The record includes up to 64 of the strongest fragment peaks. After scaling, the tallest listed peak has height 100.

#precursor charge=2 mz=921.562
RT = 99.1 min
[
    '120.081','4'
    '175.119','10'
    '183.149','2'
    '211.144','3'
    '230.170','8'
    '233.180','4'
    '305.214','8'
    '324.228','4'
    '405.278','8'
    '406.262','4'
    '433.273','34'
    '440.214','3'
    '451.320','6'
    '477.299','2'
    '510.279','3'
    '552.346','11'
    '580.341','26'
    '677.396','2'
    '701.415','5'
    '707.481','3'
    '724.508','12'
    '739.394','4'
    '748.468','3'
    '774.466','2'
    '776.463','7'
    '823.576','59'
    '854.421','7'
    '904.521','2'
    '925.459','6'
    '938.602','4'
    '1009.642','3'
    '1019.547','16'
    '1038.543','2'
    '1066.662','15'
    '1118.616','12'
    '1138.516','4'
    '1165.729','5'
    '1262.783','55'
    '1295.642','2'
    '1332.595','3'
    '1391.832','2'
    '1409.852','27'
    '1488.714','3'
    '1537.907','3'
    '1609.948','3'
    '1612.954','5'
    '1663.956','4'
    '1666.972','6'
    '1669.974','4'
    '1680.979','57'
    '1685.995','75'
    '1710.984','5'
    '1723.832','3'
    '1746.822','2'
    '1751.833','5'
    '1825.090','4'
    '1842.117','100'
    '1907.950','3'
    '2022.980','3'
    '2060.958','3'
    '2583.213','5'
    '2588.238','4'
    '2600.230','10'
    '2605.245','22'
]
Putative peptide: [TMTpro]-QFPVGADVPLLILR
Est. probability: 99%
Calculated mass: 1841.1099 Da; Cleavages seen: 9 of 13; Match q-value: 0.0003
Identified fragments: precursor = 1842.117; y7 = 823.576; y12 = 1262.783; b1 = 433.273; y13 = 1409.852; b2 = 580.341; b7 = 1019.547; y10 = 1066.662; b8 = 1118.616; y6 = 724.508; a2 = 552.346; y1 = 175.119; tag ion = 305.214; a1 = 405.278; b4 = 776.463; y11 = 1165.729; y8 = 938.602; int. PLL = 324.228; imm. F = 120.081; b12-NH3 = 1537.907; int. PL = 211.144; a4 = 748.468; y6-NH3 = 707.481; int. PVGAD = 440.214; y9 = 1009.642; int. PL-CO = 183.149; b3 = 677.396; y13-H2O = 1391.832; b6 = 904.521

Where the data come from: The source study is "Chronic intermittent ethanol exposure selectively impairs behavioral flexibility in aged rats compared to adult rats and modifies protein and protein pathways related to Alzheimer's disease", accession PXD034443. The sample originates from Rattus norvegicus. Sample details: material: hippocampus; time: young adult (8 weeks old at start); tmt mix: ethanol gavage and water gavage rats; fraction: 15. The peptides come from proteins digested with trypsin. The instrument was Q Exactive HF.